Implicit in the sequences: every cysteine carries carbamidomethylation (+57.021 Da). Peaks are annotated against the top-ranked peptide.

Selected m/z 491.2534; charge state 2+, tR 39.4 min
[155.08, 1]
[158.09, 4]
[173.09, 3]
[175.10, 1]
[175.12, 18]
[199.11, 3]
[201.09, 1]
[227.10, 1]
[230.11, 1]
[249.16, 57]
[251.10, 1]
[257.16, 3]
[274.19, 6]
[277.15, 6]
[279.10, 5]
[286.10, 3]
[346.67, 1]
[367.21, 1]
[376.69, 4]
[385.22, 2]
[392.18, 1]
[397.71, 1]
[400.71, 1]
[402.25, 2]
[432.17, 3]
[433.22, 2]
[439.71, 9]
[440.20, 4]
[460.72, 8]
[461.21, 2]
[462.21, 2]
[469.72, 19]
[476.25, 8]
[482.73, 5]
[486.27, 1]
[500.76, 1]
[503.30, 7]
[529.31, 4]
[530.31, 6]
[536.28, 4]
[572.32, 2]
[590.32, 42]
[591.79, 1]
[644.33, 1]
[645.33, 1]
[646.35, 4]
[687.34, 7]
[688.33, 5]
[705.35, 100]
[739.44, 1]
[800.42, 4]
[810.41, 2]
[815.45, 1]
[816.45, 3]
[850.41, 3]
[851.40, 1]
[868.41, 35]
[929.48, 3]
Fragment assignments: {"175.12": "y1 +R", "274.19": "y2 +V", "402.25": "y3 +Q", "503.30": "y4 +T", "590.32": "y5 +S", "705.35": "y6 +D", "868.41": "y7 +Y", "277.15": "b2 +LY", "392.18": "b3 +D", "158.09": "y1-NH3", "257.16": "y2-NH3", "385.22": "y3-NH3", "486.27": "y4-NH3", "572.32": "y5-H2O", "687.34": "y6-H2O", "688.33": "y6-NH3", "850.41": "y7-H2O", "249.16": "a2", "230.11": "int. TQ", "251.10": "int. YD-CO", "279.10": "int. YD", "432.17": "int. DSTQ"}
Interpretation: LYDSTQVR, probability 0.99
PTMs: none
Formula: C42H68N12O15
Calculated mass: 980.4927 Da
Error: -0.5 ppm
Share of listed intensity explained: 72%
Bond coverage: 7 of 7
Protein: Penicillin-binding protein activator (PA4423, Q9HVZ2)
Location: 292-299
Species: Pseudomonas aeruginosa

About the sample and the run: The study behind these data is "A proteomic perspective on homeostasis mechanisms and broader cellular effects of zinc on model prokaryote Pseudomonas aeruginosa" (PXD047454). Sample species: Pseudomonas aeruginosa PAO1. Proteolysis was carried out with trypsin. The mass spectrometer used for acquisition was Q Exactive.